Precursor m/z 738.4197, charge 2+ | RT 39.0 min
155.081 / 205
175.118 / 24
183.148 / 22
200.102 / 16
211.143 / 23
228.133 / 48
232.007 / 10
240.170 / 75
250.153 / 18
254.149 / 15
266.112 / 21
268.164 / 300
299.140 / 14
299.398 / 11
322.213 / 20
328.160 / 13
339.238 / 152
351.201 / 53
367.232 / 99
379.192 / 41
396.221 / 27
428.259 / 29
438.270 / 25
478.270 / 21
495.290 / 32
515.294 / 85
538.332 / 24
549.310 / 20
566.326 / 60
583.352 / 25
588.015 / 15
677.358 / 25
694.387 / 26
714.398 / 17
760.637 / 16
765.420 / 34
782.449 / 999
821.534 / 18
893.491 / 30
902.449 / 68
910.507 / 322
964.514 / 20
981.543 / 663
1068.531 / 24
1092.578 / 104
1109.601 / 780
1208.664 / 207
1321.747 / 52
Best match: GPLVQAQPGLSGPVR, probability 99%
PTMs: none
Elemental formula: C65H110N20O19
Intensity explained: 91%
Backbone bonds with an ion: 9 of 14
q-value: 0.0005
Order taken from the database: G1-P2, P8-L10, G12-V14
Fragment annotation:
  155.081 b2
  175.118 y1
  183.148 internal PL-28
  200.102 internal QA
  211.143 internal PL
  228.133 internal VQ
  240.170 a3
  250.153 b3-18
  254.149 internal GPV
  268.164 b3
  328.160 internal QAQ
  339.238 a4
  367.232 b4
  396.221 internal QPGL
  428.259 y4
  438.270 internal PLVQ
  495.290 b5
  515.294 y5
  538.332 a6
  566.326 b6
  677.358 b7-17
  694.387 b7
  765.420 y8-17
  782.449 y8
  910.507 y9
  964.514 y10-17
  981.543 y10
  1092.578 y11-17
  1109.601 y11
  1208.664 y12
  1321.747 y13

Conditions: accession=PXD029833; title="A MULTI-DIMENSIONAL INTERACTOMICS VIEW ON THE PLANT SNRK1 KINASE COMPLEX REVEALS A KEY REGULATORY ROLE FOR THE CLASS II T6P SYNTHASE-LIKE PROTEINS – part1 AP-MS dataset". In terms of species, the sample is from Arabidopsis thaliana. For digestion, trypsin was used.